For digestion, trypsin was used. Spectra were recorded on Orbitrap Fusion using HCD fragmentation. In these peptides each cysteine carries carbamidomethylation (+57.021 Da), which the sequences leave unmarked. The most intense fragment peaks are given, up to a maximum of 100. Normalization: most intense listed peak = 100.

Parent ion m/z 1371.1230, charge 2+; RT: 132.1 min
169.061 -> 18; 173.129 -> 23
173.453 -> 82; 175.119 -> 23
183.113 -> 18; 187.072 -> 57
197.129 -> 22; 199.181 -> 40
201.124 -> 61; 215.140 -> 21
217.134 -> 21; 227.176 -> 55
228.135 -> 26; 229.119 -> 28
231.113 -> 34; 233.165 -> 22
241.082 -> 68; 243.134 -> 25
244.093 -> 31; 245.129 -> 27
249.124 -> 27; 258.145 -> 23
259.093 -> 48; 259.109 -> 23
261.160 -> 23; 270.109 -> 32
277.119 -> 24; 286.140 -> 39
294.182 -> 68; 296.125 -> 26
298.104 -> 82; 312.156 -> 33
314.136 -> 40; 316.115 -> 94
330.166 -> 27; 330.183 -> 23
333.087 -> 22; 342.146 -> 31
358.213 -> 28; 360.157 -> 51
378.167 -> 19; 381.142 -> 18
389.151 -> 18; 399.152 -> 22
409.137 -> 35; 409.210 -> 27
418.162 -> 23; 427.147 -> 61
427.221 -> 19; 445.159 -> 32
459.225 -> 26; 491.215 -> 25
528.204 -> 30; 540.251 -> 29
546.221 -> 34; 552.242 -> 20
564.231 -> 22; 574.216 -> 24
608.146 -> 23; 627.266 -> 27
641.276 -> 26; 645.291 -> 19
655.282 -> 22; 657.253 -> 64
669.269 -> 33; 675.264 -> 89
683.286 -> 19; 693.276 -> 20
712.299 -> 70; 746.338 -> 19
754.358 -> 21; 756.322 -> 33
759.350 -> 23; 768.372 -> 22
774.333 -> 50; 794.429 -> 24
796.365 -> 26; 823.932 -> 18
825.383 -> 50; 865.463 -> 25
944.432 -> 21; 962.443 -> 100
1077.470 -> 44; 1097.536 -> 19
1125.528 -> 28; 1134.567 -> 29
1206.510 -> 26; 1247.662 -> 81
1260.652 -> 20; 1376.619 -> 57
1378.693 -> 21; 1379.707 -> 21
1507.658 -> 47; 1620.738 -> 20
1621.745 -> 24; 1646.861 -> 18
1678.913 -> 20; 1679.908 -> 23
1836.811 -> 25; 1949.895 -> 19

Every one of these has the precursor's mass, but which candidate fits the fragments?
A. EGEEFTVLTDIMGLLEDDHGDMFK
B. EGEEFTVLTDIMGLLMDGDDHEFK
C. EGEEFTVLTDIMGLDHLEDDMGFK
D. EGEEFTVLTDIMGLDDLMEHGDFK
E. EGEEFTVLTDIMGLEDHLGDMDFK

Option E: EGEEFTVLTDIMGLEDHLGDMDFK. Totals of matched b and y ions: 12 for A, 11 for B, 12 for C, 12 for D and 18 for E.

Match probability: 99%
Explained peaks: y2 = 294.18; y3 = 409.21; y4 = 540.25; y5 = 655.28; y6 = 712.30; y7 = 825.38; y8 = 962.44; y9 = 1077.47; y10 = 1206.51; y12 = 1376.62; y13 = 1507.66; y14 = 1620.74; y16 = 1836.81; y17 = 1949.90; b2 = 187.07; b3 = 316.12; b4 = 445.16; b6 = 693.28; y8-H2O = 944.43; b2-H2O = 169.06; b3-H2O = 298.10; b4-H2O = 427.15; b5-H2O = 574.22; b6-H2O = 675.26; b7-H2O = 774.33; int(LGD) = 286.14; int(LTD-H2O) = 312.16; int(LTD) = 330.17; int(DIM) = 360.16; int(EFT) = 378.17; y14 M+1 = 1621.75